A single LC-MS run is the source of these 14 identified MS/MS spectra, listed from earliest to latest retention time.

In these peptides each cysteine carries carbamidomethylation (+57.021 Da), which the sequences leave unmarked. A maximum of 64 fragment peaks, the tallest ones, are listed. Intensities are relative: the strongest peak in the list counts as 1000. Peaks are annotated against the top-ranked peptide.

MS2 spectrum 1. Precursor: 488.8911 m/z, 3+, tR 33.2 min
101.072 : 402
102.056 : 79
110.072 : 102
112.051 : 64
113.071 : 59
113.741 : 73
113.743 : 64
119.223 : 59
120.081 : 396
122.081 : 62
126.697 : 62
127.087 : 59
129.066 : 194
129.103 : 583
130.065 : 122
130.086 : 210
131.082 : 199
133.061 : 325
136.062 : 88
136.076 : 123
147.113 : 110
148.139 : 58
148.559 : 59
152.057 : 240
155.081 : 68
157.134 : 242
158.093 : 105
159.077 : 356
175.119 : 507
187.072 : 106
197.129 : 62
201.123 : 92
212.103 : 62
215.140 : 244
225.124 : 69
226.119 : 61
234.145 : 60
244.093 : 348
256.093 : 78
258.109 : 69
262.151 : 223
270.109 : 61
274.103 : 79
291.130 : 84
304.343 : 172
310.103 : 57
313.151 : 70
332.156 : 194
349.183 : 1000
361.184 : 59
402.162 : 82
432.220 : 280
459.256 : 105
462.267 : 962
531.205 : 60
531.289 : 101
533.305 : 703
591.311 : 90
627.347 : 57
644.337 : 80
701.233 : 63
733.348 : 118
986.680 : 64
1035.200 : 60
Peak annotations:
y1	175.12
y2	262.15
y3	349.18
y4	462.27
y5	533.31
b2	159.08
b3	274.10
b4	402.16
b5	531.21
y1-NH3	158.09
y3-NH3	332.16
y6-NH3	644.34
b3-H2O	256.09
a2	131.08
AD internal	187.07
IS internal	201.12
DQ internal	244.09
QE internal	258.11
imm(Q)	101.07
imm(E)	102.06
First choice: ASDQESADQAISSR
How sure: confident, 99%
Close rivals: none close

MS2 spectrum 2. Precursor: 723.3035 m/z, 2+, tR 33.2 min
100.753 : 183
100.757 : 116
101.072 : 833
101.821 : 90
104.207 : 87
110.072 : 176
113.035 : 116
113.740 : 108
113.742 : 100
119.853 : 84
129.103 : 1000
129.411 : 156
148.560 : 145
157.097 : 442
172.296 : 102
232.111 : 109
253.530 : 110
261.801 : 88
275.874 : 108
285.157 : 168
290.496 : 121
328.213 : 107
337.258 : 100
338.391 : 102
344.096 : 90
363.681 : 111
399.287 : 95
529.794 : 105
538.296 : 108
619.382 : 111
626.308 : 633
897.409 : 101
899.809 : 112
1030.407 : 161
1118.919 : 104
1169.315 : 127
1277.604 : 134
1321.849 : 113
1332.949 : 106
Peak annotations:
y5	626.31
y8	1030.41
b2	157.10
b3	285.16
a2	129.10
imm(Q)	101.07
imm(H)	110.07
First choice: GVQMDCEPNHMK
How sure: probable, 90%
Close rivals: none close

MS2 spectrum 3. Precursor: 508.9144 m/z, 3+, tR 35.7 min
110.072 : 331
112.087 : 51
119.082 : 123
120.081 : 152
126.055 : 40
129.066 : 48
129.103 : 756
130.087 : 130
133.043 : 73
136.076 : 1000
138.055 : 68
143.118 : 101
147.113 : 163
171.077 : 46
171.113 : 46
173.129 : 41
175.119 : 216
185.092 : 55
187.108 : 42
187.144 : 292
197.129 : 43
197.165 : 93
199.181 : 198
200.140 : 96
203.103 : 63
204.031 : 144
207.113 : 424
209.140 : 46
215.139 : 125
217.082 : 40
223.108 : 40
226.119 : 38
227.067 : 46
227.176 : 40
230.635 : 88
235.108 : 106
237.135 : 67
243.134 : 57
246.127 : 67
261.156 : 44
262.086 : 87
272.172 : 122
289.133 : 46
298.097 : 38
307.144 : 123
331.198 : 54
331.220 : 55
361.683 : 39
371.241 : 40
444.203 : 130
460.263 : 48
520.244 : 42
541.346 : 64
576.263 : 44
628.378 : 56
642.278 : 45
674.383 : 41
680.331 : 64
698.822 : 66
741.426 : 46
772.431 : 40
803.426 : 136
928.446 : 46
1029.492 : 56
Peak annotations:
y1	175.12
y2	331.22
y3	460.26
y3(2+)	230.64
y5(2+)	361.68
y8(2+)	520.24
y10(2+)	642.28
y11(2+)	698.82
imm(R-NH3)	112.09
imm(F)	120.08
First choice: KLEDTTDFDERR
How sure: probable, 90%
Close rivals: none close

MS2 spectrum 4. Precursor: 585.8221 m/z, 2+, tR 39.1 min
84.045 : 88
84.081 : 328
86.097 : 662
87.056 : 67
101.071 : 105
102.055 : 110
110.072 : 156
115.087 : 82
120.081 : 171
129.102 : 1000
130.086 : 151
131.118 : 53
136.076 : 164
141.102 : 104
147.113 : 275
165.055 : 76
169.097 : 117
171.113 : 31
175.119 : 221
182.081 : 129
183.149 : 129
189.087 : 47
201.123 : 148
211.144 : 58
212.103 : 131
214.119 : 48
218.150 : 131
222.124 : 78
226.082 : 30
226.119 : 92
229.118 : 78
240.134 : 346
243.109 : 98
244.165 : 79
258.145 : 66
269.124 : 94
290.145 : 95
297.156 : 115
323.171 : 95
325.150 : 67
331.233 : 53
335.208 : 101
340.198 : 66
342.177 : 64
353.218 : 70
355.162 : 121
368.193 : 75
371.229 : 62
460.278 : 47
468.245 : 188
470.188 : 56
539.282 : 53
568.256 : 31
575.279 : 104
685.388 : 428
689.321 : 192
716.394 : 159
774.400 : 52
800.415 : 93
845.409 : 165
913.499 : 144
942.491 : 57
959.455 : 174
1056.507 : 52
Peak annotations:
y1	147.11
y2	218.15
y3	331.23
y4	460.28
y6	685.39
y7	800.42
y8	913.50
b2	258.15
b3	371.23
y1-H2O	129.10
y1-NH3	130.09
y2-NH3	201.12
b2-H2O	240.13
b3-H2O	353.22
b4-H2O	468.25
a1	102.06
PQE internal	355.16
DPQE internal	470.19
PQEIA internal	539.28
imm(E-H2O)	84.05
imm(K-NH3)	84.08
imm(L/I)	86.10
imm(Q)	101.07
First choice: EKLDPQEIAK
How sure: confident, 99%
Close rivals: none close

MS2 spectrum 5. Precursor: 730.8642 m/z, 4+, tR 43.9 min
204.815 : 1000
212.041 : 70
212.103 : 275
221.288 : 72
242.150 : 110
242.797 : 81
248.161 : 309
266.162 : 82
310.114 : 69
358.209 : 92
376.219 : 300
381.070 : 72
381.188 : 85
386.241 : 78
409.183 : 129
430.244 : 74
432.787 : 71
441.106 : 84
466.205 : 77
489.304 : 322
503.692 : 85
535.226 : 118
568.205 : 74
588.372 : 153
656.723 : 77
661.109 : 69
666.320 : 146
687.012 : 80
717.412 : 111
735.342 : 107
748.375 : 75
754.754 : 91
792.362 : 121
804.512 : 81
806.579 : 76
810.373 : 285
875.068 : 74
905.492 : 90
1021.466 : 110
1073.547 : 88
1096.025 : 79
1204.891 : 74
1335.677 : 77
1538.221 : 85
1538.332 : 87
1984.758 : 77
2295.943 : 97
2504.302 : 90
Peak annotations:
y2	248.16
y3	376.22
y4	489.30
y5	588.37
y6	717.41
y8	905.49
b4	409.18
b5	466.21
b7	666.32
b9	810.37
b11	1021.47
b22(3+)	735.34
y3-H2O	358.21
b6-H2O	535.23
b9-H2O	792.36
a4	381.19
DGH internal	310.11
First choice: VDGHGSISGPNEVTVHKEDGSTEVIQTK
How sure: probable, 90%
Close rivals: none close

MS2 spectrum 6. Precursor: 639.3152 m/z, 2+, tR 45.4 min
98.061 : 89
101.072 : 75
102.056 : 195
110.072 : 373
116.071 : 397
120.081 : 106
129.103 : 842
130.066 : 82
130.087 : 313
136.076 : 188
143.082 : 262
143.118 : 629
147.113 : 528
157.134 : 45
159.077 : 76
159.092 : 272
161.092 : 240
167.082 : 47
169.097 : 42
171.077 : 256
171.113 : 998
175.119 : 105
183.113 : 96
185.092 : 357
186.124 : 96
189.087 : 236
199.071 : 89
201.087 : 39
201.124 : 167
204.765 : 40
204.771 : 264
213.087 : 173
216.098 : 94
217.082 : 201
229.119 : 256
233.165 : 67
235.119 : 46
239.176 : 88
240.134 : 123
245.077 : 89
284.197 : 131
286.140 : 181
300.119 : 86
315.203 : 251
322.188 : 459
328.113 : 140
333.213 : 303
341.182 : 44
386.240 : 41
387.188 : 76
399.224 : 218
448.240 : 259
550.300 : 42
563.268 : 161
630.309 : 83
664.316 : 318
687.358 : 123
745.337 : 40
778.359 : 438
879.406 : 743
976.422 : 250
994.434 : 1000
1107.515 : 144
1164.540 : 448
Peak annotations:
y1	147.11
y3	333.21
y4	448.24
y5	563.27
y6	664.32
y7	778.36
y8	879.41
y9	994.43
y10	1107.52
y11	1164.54
b2	171.11
b3	284.20
b4	399.22
y1-H2O	129.10
y1-NH3	130.09
y3-H2O	315.20
y9-H2O	976.42
a2	143.12
parent-H2O(2+)	630.31
DT-CO internal	189.09
DT-H2O internal	199.07
LD-CO internal	201.12
TN internal	216.10
DT internal	217.08
LD internal	229.12
GLD internal	286.14
GLDT internal	387.19
First choice: LGLDTNTDDSVK
How sure: confident, 99%
Close rivals: none close

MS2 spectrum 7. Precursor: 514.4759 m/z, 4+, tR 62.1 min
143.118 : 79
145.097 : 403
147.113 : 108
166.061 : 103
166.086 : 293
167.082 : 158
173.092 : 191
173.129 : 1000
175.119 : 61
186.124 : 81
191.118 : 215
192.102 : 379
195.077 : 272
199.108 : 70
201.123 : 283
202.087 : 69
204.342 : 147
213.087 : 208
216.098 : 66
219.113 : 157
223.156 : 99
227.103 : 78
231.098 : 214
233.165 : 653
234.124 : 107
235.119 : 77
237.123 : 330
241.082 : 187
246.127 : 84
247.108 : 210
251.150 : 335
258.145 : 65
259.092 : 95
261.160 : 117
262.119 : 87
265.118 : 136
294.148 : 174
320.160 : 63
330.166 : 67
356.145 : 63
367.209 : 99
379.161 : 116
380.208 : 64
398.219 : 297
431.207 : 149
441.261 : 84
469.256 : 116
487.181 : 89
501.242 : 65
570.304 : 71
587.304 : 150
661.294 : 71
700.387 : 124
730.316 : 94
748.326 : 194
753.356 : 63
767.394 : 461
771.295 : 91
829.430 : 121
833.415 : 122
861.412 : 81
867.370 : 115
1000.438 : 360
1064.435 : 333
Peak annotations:
y1	147.11
y2	294.15
y3	431.21
y8	1064.44
b2	259.09
y3-CH4SO	367.21
y8-CH4SO	1000.44
b2-H2O	241.08
a2	231.10
First choice: EEYTAFLHPEEYDHM[Oxidation]K
How sure: probable, 90%
Close rivals: none close

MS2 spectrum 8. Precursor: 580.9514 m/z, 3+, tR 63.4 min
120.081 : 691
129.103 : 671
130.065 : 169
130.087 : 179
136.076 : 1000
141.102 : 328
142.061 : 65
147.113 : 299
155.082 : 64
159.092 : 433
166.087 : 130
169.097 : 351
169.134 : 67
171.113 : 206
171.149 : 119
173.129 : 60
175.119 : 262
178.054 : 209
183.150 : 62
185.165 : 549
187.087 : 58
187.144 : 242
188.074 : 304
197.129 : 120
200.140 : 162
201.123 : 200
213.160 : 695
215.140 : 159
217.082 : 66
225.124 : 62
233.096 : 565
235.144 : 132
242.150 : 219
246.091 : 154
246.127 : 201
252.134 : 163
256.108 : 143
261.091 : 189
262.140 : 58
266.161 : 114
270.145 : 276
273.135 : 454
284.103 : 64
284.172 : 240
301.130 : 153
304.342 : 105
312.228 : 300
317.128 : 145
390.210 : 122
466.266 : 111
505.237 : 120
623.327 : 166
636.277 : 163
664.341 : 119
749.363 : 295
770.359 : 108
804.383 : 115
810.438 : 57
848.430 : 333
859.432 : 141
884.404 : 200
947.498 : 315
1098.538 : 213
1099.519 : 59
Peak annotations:
y1	147.11
y2	284.17
y6	770.36
y7	884.40
y9	1098.54
b2	261.09
y1-H2O	129.10
y1-NH3	130.09
y2-H2O	266.16
a2	233.10
imm(W)	159.09
First choice: MEPATLTLNDNAWHK
How sure: probable, 90%
Close rivals: none close

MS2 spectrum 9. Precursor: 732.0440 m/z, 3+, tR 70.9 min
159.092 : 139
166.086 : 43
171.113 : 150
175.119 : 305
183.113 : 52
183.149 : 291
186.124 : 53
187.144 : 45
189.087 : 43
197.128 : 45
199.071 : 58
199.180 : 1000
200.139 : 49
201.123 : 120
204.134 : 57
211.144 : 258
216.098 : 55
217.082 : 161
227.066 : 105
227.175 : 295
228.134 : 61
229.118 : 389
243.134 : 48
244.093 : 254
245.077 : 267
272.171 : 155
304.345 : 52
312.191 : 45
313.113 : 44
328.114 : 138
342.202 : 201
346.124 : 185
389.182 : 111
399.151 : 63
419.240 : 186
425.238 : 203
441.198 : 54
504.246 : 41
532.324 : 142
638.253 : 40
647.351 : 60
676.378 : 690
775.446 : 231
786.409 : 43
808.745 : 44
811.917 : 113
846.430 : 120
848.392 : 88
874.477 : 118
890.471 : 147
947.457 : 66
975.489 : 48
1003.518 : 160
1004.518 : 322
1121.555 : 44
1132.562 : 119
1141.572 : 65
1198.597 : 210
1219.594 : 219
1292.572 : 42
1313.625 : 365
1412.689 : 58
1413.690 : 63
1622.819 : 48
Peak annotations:
y1	175.12
y5	676.38
y6	775.45
y7	890.47
y8	1004.52
y9	1141.57
y10	1198.60
y11	1313.63
y12	1412.69
y14	1622.82
y14(2+)	811.92
b2	227.18
b3	342.20
a2	199.18
PL-CO internal	183.15
VP internal	197.13
LD-CO internal	201.12
PL internal	211.14
DE-CO internal	217.08
DE-H2O internal	227.07
LD internal	229.12
DE internal	245.08
TPL internal	312.19
DET-H2O internal	328.11
DET internal	346.12
PYQ internal	389.18
PLVD internal	425.24
y12+i	1413.69
First choice: ILDETPLVDGHNDVPYQIR
How sure: confident, 99%
Close rivals: none close

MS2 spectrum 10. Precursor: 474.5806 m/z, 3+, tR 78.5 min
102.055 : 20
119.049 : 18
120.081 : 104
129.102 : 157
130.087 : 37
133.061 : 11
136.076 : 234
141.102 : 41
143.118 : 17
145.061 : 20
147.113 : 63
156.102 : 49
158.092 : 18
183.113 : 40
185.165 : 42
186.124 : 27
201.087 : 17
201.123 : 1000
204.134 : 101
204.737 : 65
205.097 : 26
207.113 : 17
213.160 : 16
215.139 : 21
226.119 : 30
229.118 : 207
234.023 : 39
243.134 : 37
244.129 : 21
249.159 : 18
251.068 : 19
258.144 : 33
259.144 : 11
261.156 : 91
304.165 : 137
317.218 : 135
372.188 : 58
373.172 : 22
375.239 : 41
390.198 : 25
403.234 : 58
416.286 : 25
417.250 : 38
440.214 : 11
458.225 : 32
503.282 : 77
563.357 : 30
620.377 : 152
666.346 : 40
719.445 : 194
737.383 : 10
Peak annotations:
y1	147.11
y2	261.16
y3	390.20
y4	503.28
y5	666.35
y6	737.38
b2	145.06
b3	258.14
b5	458.23
y1-H2O	129.10
y1-NH3	130.09
y2-NH3	244.13
y3-H2O	372.19
y3-NH3	373.17
b5-H2O	440.21
imm(E)	102.06
imm(Y)	136.08
First choice: SGLEALNAYLENK
How sure: confident, 99%
Close rivals: none close
Another precursor seems to contribute: DIVGFVIGK (2+, m/z 474.28): y2 204.13, b2 229.12, y3 317.22, y4 416.29, y5 563.36, y6 620.38, y7 719.45

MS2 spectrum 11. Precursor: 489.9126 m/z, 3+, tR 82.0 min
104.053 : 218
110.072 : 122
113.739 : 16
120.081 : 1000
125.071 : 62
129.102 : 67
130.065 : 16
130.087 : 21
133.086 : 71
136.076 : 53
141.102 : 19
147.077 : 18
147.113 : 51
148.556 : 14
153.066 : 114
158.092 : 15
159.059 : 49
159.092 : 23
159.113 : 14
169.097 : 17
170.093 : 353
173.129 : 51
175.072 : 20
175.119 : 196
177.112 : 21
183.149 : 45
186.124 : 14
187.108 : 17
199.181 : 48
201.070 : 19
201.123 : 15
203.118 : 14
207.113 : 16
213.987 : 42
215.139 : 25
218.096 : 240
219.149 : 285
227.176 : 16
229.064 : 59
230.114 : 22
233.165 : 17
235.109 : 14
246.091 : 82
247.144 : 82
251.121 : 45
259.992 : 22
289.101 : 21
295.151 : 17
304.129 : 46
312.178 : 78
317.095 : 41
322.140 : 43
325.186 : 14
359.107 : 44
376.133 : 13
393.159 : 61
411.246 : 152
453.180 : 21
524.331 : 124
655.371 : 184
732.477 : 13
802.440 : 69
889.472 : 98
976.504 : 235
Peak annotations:
y1	175.12
y2	312.18
y3	411.25
y4	524.33
y5	655.37
y6	802.44
y7	889.47
y8	976.50
b2	246.09
b3	393.16
y1-NH3	158.09
y2-NH3	295.15
b2-NH3	229.06
b3-NH3	376.13
a2	218.10
SS-CO internal	147.08
VS-CO internal	159.11
VS-H2O internal	169.10
SS internal	175.07
VS internal	187.11
SF-CO internal	207.11
FV-CO internal	219.15
SF internal	235.11
FV internal	247.14
SSF-H2O internal	304.13
SSF internal	322.14
SSFM internal	453.18
imm(M)	104.05
imm(H)	110.07
imm(F)	120.08
First choice: NMFVSSFMLVHR
How sure: confident, 99%
Close rivals: none close

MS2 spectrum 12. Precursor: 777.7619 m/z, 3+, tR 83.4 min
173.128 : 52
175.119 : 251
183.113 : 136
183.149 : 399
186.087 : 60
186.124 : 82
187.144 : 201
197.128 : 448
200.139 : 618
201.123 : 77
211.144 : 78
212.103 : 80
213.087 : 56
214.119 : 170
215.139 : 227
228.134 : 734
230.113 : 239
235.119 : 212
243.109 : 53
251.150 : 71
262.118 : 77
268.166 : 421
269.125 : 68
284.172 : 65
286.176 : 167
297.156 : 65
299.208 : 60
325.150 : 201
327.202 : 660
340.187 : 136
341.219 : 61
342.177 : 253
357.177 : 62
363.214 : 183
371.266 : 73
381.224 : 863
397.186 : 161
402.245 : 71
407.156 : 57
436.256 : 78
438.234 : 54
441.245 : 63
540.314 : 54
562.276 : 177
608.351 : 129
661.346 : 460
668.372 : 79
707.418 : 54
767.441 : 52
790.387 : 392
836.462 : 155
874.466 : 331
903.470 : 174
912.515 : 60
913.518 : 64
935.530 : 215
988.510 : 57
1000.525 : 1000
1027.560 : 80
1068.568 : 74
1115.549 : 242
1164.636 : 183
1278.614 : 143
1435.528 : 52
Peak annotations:
y2	284.17
y3	381.22
y5	608.35
y6	707.42
y7	836.46
y8	935.53
y10	1164.64
b2	215.14
b3	286.18
b10	1068.57
y3-H2O	363.21
b2-H2O	197.13
b3-H2O	268.17
a2	187.14
VNI internal	327.20
NEL internal	357.18
First choice: ITAIQNELANVTQVEVNIPHK
How sure: confident, 99%
Close rivals: none close

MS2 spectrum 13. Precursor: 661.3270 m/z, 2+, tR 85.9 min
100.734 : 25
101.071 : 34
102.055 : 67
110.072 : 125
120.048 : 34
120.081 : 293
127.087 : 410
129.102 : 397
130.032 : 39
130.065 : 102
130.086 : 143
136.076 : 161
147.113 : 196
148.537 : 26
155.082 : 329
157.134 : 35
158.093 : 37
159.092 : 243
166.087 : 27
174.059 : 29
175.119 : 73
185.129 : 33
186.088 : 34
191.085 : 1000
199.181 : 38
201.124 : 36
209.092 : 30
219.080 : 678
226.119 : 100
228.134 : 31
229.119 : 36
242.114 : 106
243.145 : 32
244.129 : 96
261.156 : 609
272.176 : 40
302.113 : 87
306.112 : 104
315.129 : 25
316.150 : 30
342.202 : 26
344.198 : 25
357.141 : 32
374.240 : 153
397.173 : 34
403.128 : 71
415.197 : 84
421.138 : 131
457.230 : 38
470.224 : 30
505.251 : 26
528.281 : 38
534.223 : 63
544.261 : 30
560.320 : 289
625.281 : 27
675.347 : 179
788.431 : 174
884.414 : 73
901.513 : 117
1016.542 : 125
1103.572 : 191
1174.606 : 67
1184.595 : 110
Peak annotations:
y1	147.11
y2	261.16
y3	374.24
y4	560.32
y5	675.35
y6	788.43
y7	901.51
y8	1016.54
y9	1103.57
y10	1174.61
b2	219.08
b3	306.11
b4	421.14
b5	534.22
y1-H2O	129.10
y1-NH3	130.09
y2-H2O	243.15
y2-NH3	244.13
b2-CH4SO	155.08
b3-CH4SO	242.11
b4-CH4SO	357.14
b4-H2O	403.13
b5-CH4SO	470.22
b8-CH4SO	884.41
a1	120.05
a2	191.09
DL-CO internal	201.12
IN internal	228.13
DL internal	229.12
DW internal	302.11
SDL internal	316.15
DLL internal	342.20
LDW internal	415.20
DLLD internal	457.23
LLDW internal	528.28
imm(W)	159.09
First choice: M[Oxidation]ASDLLDWINK
How sure: confident, 99%
Close rivals: none close

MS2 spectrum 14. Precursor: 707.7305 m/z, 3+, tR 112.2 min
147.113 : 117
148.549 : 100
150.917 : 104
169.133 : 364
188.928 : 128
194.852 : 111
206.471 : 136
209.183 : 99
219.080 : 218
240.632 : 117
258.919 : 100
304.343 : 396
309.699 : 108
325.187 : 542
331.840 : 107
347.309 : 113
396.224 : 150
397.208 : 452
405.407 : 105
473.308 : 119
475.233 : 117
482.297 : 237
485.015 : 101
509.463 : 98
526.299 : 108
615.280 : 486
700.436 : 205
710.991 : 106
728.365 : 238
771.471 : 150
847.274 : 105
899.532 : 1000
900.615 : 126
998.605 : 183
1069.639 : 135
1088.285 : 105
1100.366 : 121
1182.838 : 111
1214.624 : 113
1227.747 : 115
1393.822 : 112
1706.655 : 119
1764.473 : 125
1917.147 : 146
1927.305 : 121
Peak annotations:
y1	147.11
y4	473.31
y6	700.44
y7	771.47
y9	899.53
y10	998.61
y11	1069.64
y14	1393.82
b2	219.08
b6	615.28
b7	728.37
PVQ internal	325.19
PVQA internal	396.22
PDLA internal	397.21
First choice: AM[Oxidation]PDLALPVQAVGAAVQNLVK
How sure: confident, 99%
Close rivals: none close

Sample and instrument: Digestion was done with trypsin. The mass spectrometer used for acquisition was Q Exactive.